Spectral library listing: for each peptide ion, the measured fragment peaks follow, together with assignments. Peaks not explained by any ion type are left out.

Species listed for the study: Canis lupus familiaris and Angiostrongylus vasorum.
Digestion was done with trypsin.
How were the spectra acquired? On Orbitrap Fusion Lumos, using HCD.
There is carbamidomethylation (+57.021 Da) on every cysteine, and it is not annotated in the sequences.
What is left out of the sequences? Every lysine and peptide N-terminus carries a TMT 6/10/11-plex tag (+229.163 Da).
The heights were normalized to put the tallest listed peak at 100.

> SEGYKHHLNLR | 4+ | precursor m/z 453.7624
110.071 62% [imm. H]
136.075 13% [imm. Y]
175.118 29% [y1]
230.169 47% [whole tag]
317.201 12% [b1]
326.697 46% [y5++]
402.245 42% [y3]
498.300 45% [y4-NH3]
503.264 18% [b3]
512.297 77% [b5++]
515.329 100% [y4]
580.825 52% [b6++]
652.388 35% [y5]
789.448 17% [y6]
How sure: 99%

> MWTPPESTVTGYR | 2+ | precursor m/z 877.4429
136.075 5% [imm. Y]
175.118 16% [y1]
230.170 63% [whole tag]
324.155 9% [internal-PPE]
333.215 29% [a1]
361.210 64% [b1]
395.203 7% [y3]
479.224 5% [y4-NH3]
519.294 16% [a2]
547.289 45% [b2]
553.776 5% [y10++]
620.342 16% [a3]
630.326 7% [b3-H2O]
648.336 44% [b3]
783.398 19% [y7]
868.435 7% [precursor-H2O++]
1009.492 24% [y9]
1088.534 11% [y10-H2O]
1089.519 18% [y10-NH3]
1106.545 100% [y10]
1159.560 5% [b8]
1207.592 25% [y11]
1393.671 38% [y12]
How sure: 99%